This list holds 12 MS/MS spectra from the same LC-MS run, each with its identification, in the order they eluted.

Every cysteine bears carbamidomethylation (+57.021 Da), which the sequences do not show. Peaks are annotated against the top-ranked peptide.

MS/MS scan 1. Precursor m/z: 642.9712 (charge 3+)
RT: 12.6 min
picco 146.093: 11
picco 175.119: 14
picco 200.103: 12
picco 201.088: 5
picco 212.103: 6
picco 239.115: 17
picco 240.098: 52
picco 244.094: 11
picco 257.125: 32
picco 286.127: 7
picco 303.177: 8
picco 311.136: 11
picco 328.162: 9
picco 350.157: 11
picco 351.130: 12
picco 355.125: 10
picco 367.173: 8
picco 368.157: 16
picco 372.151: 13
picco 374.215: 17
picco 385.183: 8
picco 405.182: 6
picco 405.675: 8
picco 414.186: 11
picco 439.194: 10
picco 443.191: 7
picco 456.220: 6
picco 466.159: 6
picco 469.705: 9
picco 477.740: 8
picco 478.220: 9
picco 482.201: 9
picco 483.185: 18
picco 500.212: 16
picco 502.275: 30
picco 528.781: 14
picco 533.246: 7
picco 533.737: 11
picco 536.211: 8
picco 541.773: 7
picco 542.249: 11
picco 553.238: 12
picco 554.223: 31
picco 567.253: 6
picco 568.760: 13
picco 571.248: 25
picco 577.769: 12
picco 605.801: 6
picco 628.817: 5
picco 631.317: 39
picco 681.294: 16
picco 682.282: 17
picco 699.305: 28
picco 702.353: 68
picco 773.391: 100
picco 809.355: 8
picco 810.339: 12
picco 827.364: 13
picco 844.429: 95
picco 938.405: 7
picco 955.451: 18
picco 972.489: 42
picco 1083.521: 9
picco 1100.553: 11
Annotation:
y1	175.12
internal-QA	200.10
internal-AE	201.09
b2-H2O	239.12
b2-NH3	240.10
internal-QD	244.09
b2	257.13
y2	303.18
internal-QAQ	328.16
b3-NH3	355.13
b3	372.15
y3	374.22
internal-QQQ	385.18
internal-QDQA	443.19
internal-QAQQ	456.22
y9-H2O++	477.74
b4-H2O	482.20
b4-NH3	483.19
b4	500.21
y4	502.28
y10-H2O++	541.77
b5-H2O	553.24
b5-NH3	554.22
b5	571.25
y11-H2O++	605.80
y5	631.32
b6-H2O	681.29
b6-NH3	682.28
b6	699.31
y6	702.35
y7	773.39
b7-H2O	809.36
b7-NH3	810.34
b7	827.36
y8	844.43
b8-NH3	938.41
y9-NH3	955.45
y9	972.49
y10-NH3	1083.52
y10	1100.55
Rank 1: QQDQAQQQQAAAEQAQR
Reliability: 0.99
Mods: none; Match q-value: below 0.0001; Precursor neutral mass: 1925.892 Da

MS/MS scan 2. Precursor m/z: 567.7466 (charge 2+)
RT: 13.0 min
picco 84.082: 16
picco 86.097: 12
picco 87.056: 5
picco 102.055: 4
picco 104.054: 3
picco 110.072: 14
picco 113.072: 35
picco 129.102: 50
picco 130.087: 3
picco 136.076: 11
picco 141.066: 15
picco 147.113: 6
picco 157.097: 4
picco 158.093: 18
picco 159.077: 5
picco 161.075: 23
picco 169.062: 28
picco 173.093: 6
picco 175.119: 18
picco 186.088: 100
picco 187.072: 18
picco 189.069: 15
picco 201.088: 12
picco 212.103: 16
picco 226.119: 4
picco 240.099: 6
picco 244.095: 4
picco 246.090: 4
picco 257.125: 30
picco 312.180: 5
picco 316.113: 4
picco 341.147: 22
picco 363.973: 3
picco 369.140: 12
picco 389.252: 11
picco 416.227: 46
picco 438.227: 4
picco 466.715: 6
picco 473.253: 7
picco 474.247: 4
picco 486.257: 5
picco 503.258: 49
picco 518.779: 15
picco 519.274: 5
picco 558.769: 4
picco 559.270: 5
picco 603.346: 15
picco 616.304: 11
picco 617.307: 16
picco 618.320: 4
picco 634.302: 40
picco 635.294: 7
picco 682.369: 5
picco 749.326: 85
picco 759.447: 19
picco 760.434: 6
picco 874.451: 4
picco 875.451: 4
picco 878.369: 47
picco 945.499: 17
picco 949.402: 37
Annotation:
imm. N	87.06
imm. E	102.06
imm. M	104.05
a2	158.09
b2-NH3	169.06
internal-AE-CO	173.09
y1	175.12
b2	186.09
internal-AE	201.09
b3-NH3	240.10
b3	257.13
internal-AED	316.11
b4-NH3	369.14
y4	416.23
y5	503.26
y6	634.30
y7	749.33
y8	878.37
y9	949.40
Rank 1: ANAEDMSPSGR
Reliability: 0.99
Mods: none; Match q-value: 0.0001; Precursor neutral mass: 1133.479 Da

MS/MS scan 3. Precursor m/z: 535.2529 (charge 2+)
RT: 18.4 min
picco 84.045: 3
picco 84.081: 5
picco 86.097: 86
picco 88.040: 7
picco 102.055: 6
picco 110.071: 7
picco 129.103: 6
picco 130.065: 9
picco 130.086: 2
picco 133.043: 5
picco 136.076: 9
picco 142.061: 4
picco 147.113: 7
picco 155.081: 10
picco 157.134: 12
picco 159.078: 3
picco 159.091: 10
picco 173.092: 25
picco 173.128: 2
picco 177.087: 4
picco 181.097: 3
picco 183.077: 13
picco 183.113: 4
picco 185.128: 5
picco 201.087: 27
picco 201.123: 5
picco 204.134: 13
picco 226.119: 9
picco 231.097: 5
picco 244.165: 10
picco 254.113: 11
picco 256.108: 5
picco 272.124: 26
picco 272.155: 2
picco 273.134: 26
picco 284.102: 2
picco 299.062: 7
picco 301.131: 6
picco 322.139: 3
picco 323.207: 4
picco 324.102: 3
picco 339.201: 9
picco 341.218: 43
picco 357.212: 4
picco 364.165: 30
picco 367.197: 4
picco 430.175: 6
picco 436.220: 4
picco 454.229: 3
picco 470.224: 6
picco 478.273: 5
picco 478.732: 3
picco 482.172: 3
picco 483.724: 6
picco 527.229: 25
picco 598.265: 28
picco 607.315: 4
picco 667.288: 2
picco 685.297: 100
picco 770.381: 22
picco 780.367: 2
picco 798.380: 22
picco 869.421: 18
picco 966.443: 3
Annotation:
imm. E-H2O	84.05
imm. K-NH3	84.08
imm. L/I	86.10
a1	102.06
y1-H2O	129.10
y1-NH3	130.09
imm. C(cam)	133.04
imm. Y	136.08
y1	147.11
internal-AL-CO	157.13
internal-SA	159.08
a2	173.09
internal-LS-CO	173.13
b2-H2O	183.08
internal-LS-H2O	183.11
internal-AL	185.13
b2	201.09
internal-LS	201.12
y2	204.13
b3-H2O	254.11
b3	272.12
internal-SAY	322.14
internal-YC	324.10
y3	364.17
b4-H2O	367.20
b5-H2O	454.23
internal-SAYC	482.17
y4	527.23
y5	598.27
y6-H2O	667.29
y6	685.30
y7-H2O	780.37
y7	798.38
y8	869.42
Rank 1: EAALSAYCGK
Reliability: 0.99
Mods: only the fixed ones; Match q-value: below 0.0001; Precursor neutral mass: 1068.491 Da

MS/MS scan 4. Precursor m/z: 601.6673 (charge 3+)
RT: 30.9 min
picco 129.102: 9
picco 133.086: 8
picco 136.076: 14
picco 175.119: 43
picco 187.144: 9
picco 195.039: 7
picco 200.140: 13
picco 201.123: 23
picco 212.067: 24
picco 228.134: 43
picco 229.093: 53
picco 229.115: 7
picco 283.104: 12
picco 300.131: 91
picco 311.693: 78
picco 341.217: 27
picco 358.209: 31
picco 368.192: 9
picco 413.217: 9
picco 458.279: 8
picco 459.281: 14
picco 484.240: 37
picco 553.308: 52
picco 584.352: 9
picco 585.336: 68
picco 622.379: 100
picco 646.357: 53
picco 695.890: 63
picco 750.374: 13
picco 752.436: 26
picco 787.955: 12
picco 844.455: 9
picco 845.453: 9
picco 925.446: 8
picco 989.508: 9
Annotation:
y1	175.12
internal-TV	201.12
b2-NH3	212.07
b2	229.09
b3-NH3	283.10
b3	300.13
y5++	311.69
b4	413.22
internal-PTVAD	484.24
y10++	553.31
y5	622.38
y12++	646.36
y13++	695.89
y14++	752.44
y15++	787.96
Rank 1: NNALVSVPTVADPRPPR
Reliability: 0.90
Mods: none; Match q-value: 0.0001; Precursor neutral mass: 1801.980 Da

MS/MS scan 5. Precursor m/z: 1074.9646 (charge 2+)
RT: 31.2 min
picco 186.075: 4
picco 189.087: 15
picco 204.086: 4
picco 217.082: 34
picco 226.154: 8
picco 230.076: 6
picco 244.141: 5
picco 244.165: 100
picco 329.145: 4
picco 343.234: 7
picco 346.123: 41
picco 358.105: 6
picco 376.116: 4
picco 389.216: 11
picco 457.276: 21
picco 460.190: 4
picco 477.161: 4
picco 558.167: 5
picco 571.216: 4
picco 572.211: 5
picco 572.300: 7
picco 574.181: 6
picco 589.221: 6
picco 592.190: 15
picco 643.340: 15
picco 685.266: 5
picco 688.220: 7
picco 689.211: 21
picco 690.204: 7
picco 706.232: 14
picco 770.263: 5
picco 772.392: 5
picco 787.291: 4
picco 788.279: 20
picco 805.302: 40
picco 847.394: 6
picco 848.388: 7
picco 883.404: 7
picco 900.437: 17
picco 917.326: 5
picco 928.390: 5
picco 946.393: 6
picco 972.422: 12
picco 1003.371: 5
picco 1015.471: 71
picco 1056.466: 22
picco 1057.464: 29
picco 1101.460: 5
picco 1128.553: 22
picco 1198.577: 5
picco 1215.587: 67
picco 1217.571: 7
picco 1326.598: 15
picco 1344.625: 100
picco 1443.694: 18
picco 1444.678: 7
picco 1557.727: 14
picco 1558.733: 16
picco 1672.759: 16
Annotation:
a2	189.09
b2	217.08
y2-H2O	226.15
internal-DN	230.08
y2	244.17
internal-DNV	329.15
y3	343.23
b3	346.12
internal-EMD-H2O	358.11
internal-EMD	376.12
y4	457.28
b4	477.16
y5	572.30
b5-H2O	574.18
b5	592.19
y6	643.34
b6-H2O	688.22
b6-NH3	689.21
b6	706.23
b7-H2O	787.29
b7-NH3	788.28
b7	805.30
y8-NH3	883.40
y8	900.44
b8-NH3	917.33
b9-H2O	1003.37
y9	1015.47
y10	1128.55
y11	1215.59
y12	1344.63
y13	1443.69
y14	1557.73
y14 isotope	1558.73
y15	1672.76
Rank 1: SEEMDNVESIDQEADNVPK
Reliability: 0.99
Mods: none; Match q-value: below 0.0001; Precursor neutral mass: 2147.915 Da

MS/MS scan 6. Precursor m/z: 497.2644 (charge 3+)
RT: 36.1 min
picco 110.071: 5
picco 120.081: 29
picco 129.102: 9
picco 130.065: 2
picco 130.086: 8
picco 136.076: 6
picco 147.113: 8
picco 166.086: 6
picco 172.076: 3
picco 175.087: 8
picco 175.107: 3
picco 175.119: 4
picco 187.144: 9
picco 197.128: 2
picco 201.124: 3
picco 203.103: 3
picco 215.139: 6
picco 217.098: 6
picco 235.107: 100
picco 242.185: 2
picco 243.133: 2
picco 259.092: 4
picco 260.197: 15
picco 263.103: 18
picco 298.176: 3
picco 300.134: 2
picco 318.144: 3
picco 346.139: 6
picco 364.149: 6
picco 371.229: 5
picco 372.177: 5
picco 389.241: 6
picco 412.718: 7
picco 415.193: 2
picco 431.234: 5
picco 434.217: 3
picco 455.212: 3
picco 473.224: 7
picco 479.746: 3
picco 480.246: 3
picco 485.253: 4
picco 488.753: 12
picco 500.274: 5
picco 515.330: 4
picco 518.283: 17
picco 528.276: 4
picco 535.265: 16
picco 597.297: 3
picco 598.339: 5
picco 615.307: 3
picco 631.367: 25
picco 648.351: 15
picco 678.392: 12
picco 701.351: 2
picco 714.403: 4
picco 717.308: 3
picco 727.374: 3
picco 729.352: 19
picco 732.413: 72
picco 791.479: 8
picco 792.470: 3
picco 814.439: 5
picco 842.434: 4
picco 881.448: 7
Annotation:
y1	175.12
b7-H2O++	412.72
b3	415.19
y3	434.22
b4	528.28
y4	535.27
b5-H2O	597.30
b5	615.31
y5	648.35
b6	729.35
a7	814.44
b7	842.43
Rank 1: REELSNILTQMR
Reliability: 0.90
Mods: none; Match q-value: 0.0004; Precursor neutral mass: 1488.771 Da
Probable co-eluting peptide: DFTLEELK, 2+, precursor 497.76. Ions: y1 147.11, y2 260.20, b2 263.10, b3 364.15, y3 389.24, y4 518.28, y5 631.37, y6 732.41

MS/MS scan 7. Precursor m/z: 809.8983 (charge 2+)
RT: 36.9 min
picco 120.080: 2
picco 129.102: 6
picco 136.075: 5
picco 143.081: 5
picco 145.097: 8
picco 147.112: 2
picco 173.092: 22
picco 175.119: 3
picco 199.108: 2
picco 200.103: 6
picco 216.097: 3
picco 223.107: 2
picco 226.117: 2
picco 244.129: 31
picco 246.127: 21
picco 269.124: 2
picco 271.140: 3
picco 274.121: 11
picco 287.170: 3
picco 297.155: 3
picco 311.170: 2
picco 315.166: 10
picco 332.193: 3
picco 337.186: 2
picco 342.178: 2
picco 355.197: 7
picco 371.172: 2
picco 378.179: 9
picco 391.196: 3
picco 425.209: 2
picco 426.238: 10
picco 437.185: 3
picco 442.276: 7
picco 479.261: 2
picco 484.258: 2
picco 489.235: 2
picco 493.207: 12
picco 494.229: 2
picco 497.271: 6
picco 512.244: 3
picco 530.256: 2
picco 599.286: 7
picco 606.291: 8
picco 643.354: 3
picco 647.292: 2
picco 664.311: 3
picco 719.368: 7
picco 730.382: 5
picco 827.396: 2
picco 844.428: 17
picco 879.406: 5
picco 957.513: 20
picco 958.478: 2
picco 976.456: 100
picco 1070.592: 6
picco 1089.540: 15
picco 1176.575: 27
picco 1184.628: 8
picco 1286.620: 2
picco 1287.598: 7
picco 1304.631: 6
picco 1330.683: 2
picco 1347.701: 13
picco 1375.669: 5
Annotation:
y1-H2O	129.10
internal-AA	143.08
a2	145.10
y1	147.11
b2	173.09
internal-AQ	200.10
internal-QS	216.10
b3-H2O	226.12
b3	244.13
internal-CL-CO	246.13
internal-AAQ	271.14
internal-CL	274.12
a4	287.17
b4-H2O	297.16
b4	315.17
internal-AAAQ	342.18
internal-LPC	371.17
y3	378.18
b5-H2O	425.21
internal-LPCL	484.26
y4	493.21
b6-H2O	512.24
b6	530.26
internal-PCLLD	599.29
y5	606.29
y6	719.37
y7	879.41
y8	976.46
y9	1089.54
y10	1176.58
y11-H2O	1286.62
y11-NH3	1287.60
y11	1304.63
y12	1375.67
Rank 1: TAAAQSLPCLLDCAK
Reliability: 0.99
Mods: only the fixed ones; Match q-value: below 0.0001; Precursor neutral mass: 1617.782 Da

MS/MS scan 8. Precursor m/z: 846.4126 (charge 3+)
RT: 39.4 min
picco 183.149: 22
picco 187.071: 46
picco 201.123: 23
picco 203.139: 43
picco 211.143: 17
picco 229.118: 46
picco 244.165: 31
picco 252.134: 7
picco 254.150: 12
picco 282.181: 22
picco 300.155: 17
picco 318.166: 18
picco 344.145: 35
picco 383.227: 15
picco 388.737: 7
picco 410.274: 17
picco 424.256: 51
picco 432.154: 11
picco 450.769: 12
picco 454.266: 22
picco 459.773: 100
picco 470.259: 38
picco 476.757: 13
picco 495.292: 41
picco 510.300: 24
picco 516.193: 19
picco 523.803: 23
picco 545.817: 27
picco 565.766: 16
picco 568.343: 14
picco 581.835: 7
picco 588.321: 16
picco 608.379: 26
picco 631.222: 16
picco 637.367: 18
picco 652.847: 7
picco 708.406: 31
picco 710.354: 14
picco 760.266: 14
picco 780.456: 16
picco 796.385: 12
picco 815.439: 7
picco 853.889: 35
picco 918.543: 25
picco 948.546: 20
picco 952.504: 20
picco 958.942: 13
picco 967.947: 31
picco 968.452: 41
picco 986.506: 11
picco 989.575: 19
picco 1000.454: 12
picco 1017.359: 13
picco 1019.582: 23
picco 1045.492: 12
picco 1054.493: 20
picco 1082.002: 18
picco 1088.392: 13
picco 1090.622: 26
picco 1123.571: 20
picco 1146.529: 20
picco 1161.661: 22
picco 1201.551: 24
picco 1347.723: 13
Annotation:
y2	203.14
b3-H2O	252.13
internal-PIA	282.18
y3-H2O	300.16
y3	318.17
internal-DDL	344.15
b4	383.23
internal-PIAK	410.27
internal-KPTP	424.26
b5	454.27
b11++	510.30
b12++	545.82
internal-PIAKPT	608.38
b8	780.46
b10	948.55
b11	1019.58
b22-NH3++	1045.49
b12	1090.62
b13	1161.66
b15	1347.72
Rank 1: ATPIAKPTPAAAAGEEDGDDLDIDAI
Reliability: 0.90
Mods: none; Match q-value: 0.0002; Precursor neutral mass: 2536.216 Da

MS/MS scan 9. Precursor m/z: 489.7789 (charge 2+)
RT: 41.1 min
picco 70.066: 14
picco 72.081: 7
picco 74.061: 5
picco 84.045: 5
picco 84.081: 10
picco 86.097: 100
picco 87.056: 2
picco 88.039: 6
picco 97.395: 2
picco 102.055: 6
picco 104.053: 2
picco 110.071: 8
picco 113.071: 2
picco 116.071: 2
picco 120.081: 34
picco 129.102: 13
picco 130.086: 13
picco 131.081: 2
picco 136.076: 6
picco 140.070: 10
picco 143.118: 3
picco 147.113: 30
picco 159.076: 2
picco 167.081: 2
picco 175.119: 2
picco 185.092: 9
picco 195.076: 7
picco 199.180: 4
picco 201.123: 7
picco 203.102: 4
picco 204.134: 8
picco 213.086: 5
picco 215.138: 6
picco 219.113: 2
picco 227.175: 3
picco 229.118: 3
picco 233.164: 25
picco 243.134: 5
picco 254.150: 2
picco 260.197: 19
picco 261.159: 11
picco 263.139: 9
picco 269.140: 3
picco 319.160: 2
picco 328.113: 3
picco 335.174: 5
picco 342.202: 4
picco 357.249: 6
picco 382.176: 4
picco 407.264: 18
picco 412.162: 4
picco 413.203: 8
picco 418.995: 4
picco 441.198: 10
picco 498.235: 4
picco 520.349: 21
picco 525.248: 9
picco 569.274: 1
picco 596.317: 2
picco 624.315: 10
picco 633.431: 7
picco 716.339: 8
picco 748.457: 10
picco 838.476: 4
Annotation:
imm. T	74.06
imm. E-H2O	84.05
imm. K-NH3	84.08
imm. L/I	86.10
imm. D	88.04
a1	102.06
imm. F	120.08
y1-H2O	129.10
y1-NH3	130.09
y1	147.11
internal-LL-CO	199.18
internal-DL-CO	201.12
a2	203.10
b2-H2O	213.09
internal-LL	227.18
internal-DL	229.12
internal-LF-CO	233.16
y2	260.20
internal-LF	261.16
b3-H2O	328.11
internal-DLL	342.20
y3	407.26
b4-H2O	441.20
y4	520.35
y5	633.43
y6	748.46
Rank 1: ETDLLFLK
Reliability: 0.99
Mods: none; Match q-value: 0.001; Precursor neutral mass: 977.543 Da

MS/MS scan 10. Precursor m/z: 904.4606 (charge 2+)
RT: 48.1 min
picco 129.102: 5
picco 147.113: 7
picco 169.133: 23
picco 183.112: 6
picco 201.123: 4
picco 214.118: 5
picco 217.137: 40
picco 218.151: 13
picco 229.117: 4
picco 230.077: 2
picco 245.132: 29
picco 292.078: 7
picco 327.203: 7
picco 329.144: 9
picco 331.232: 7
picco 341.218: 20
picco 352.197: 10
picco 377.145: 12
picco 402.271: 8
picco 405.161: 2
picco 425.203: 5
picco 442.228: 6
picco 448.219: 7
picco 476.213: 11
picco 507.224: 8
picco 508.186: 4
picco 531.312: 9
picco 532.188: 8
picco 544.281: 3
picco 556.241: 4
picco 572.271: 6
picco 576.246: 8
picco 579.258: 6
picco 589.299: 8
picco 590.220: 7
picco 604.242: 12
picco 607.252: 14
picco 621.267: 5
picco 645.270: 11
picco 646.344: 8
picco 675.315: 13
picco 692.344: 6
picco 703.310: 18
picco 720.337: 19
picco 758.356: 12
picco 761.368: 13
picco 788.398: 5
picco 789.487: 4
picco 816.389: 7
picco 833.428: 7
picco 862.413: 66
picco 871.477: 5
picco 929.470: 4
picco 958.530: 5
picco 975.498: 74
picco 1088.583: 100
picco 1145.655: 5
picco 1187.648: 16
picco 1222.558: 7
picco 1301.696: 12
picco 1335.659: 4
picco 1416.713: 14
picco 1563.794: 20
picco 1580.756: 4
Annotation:
y1-H2O	129.10
y1	147.11
y2-NH3	201.12
internal-NV	214.12
a2	217.14
y2	218.15
internal-DN	230.08
b2	245.13
internal-NVL	327.20
internal-DNV	329.14
y3	331.23
internal-FDN	377.15
y4	402.27
internal-DNVL	442.23
internal-FDNV	476.21
b4	507.22
internal-MFDN	508.19
y5	531.31
b5-NH3	604.24
b5	621.27
y6	646.34
a6	692.34
b6-NH3	703.31
b6	720.34
y7	761.37
b7-NH3	816.39
b7	833.43
y8	862.41
b8-NH3	929.47
y9	975.50
y10	1088.58
y11	1187.65
y12	1301.70
y13	1416.71
y14	1563.79
Rank 1: IMFDNVLITDDEAIAK
Reliability: 0.99
Mods: none; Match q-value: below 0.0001; Precursor neutral mass: 1806.907 Da

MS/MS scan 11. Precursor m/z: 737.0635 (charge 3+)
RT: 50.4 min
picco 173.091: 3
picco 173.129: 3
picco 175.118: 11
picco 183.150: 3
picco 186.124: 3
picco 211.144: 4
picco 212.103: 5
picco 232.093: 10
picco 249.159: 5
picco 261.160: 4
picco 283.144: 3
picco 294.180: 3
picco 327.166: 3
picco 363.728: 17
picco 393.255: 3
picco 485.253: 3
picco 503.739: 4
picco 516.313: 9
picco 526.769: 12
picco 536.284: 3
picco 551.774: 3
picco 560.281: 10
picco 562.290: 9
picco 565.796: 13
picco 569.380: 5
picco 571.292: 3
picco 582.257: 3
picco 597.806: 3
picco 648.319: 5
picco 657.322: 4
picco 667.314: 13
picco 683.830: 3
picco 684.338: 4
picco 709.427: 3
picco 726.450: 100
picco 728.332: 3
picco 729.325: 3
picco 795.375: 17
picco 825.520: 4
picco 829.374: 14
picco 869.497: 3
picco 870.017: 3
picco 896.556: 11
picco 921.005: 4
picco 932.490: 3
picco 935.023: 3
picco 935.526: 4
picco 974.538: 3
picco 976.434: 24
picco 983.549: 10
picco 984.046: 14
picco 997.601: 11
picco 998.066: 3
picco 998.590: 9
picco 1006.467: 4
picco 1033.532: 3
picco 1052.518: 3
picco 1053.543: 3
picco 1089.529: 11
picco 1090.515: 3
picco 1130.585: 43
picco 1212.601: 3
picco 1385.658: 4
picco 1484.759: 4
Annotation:
y1	175.12
y6++	363.73
y4	516.31
b12-H2O++	648.32
b12++	657.32
b13-H2O++	683.83
b13-H2O++ isotope	684.34
y6-NH3	709.43
y6	726.45
y7	825.52
y15++	869.50
y8	896.56
y16++	935.02
y16++ isotope	935.53
y17-H2O++	974.54
y17++	983.55
y17++ isotope	984.05
y9	997.60
Rank 1: GDAPMLRPTCLTAVPLILDR
Reliability: 0.90
Mods: only the fixed ones; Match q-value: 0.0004; Precursor neutral mass: 2208.169 Da
Probable co-eluting peptide: SGSIPTDMVADILR, 2+, precursor 737.88. Ions: b3 232.09, y8 932.49, y9 1033.53, y10 1130.59

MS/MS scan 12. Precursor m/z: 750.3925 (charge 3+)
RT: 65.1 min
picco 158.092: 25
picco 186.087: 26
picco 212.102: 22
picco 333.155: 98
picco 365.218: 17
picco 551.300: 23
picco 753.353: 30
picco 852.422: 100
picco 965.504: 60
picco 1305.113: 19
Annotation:
a2	158.09
b2	186.09
internal-PN	212.10
b3	333.16
y3	365.22
y4	551.30
y6	753.35
y7	852.42
y8	965.50
Rank 1: NAFIAEPNLSNLLVSDWFAK
Reliability: 0.90
Mods: none; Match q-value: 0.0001; Precursor neutral mass: 2248.156 Da

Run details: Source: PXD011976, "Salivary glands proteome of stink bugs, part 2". Biological source: Nezara viridula. Experimental condition: material: salivary glands; sex and stage: mature female; extract: soluble protein extract, trypsin digest. Digestion was done with trypsin. Measurements were performed with Q Exactive Plus as the instrument.